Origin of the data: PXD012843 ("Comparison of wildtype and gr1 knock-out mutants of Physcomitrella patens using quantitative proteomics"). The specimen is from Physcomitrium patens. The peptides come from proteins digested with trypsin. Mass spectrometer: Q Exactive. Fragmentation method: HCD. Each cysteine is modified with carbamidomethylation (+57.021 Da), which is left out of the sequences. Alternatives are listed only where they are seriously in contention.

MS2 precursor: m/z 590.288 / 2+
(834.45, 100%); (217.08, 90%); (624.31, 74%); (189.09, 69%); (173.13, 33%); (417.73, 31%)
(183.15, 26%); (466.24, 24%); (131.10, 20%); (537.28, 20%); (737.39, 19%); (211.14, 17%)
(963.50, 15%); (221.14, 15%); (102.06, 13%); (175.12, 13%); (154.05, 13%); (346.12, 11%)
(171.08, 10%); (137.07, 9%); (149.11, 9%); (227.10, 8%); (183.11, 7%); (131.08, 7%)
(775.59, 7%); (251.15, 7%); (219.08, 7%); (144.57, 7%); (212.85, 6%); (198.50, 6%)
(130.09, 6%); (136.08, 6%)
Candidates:
#1 SEEPISAGAYR - secure, 99%
PTMs: none; Elemental formula: C50H78N14O19; Calculated monoisotopic mass: 1178.5568 Da; Matched intensity: 76%; Bond coverage: 7 of 10; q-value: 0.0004; Organism: Physcomitrium patens; Observed mass: 1178.561 Da
Annotation: 834.45 = y8; 217.08 = b2; 624.31 = y6; 189.09 = a2; 417.73 = y8 2+; 183.15 = internal PI-CO; 466.24 = y4; 537.28 = y5; 737.39 = y7; 211.14 = internal PI; 963.50 = y9; 102.06 = Imm-E; 175.12 = y1; 346.12 = b3; 227.10 = internal EP; 136.08 = Imm-Y